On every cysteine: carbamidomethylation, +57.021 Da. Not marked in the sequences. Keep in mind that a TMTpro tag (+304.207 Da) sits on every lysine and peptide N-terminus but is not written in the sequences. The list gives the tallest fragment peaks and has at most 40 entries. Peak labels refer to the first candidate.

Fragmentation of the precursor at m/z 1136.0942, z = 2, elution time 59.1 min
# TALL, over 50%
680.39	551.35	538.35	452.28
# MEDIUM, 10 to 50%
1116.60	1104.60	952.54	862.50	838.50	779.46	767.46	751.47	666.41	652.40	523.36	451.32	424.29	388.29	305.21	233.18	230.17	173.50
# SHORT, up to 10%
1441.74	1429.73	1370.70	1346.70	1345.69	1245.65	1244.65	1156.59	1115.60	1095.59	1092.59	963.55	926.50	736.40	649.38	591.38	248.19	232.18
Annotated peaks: 451.32 y1+ +K; 538.35 y2+ +S; 666.41 y3+ +Q; 767.46 y4+ +T; 838.50 y5+ +A; 952.54 y6+ +N; 1115.60 y7+ +Y; 1244.65 y8+ +E; 1345.69 y9+ +T; 452.28 b1+ +F; 551.35 b2+ +V; 680.39 b3+ +E; 779.46 b4+ +V; 926.50 b5+ +M(ox); 1156.59 b7+ +TE; 649.38 y3-NH3+; 862.50 b5-CH4SO+; 963.55 b6-CH4SO+; 1092.59 b7-CH4SO+; 424.29 a1+; 523.36 a2+; 652.40 a3+; 751.47 a4+; 305.21 cleaved tag; 1116.60 y7+ isotope; 1245.65 y8+ isotope; 1346.70 y9+ isotope
Leading candidate: FVEVM(ox)TEYNATQSK
P(correct): 99%
Next best: n/a
PTMs: oxidation on M5
Elemental formula: C88[13C]14H161N19[15N]4O32S
Bonds covered: 13 of 13
Organism: Rattus norvegicus
Residues whose order the peaks leave open: none

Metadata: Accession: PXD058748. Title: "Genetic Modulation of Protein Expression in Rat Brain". Taxonomy: Rattus norvegicus. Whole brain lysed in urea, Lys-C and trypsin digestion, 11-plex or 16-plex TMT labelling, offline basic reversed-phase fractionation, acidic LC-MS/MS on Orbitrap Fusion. Sample details: material: whole brain. For digestion, trypsin was used. The peptide ions were fragmented by HCD; the mass spectrometer was Orbitrap Fusion.